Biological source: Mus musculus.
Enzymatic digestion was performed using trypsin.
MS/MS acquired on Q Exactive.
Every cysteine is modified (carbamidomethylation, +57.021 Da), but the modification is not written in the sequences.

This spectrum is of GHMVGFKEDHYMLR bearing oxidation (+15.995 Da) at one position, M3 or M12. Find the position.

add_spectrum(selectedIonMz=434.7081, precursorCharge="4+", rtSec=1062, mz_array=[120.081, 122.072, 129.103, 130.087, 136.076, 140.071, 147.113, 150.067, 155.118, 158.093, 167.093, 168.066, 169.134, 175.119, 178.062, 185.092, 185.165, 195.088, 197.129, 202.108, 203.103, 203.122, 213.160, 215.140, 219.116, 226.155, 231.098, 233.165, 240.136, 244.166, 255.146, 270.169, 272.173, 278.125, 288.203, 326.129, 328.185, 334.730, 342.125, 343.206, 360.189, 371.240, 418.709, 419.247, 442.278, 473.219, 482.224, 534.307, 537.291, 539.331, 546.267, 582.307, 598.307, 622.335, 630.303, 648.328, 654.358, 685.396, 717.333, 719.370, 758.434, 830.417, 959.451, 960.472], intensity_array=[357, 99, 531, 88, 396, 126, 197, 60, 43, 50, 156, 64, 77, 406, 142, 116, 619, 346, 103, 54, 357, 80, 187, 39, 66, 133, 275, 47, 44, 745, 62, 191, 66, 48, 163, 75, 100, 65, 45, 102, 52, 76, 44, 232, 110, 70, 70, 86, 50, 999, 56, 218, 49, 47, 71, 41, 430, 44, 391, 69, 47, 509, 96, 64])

Compatible with y3 at 419.247, y4 at 582.307 and y5 at 719.370: M3. Not compatible: M12. M3 carries the modification: GHM(ox)VGFKEDHYMLR.

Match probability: 99%
Peak assignments: 120.081 = immonium F; 136.076 = immonium Y; 158.093 = y1-NH3; 167.093 = a2; 175.119 = y1; 195.088 = b2; 278.125 = b3-CH4SO; 288.203 = y2; 342.125 = b3; 360.189 = y5++; 418.709 = precursor-CH4SO++++; 419.247 = y3; 473.219 = y7-H2O++; 482.224 = y7++; 546.267 = y8++; 582.307 = y4; 719.370 = y5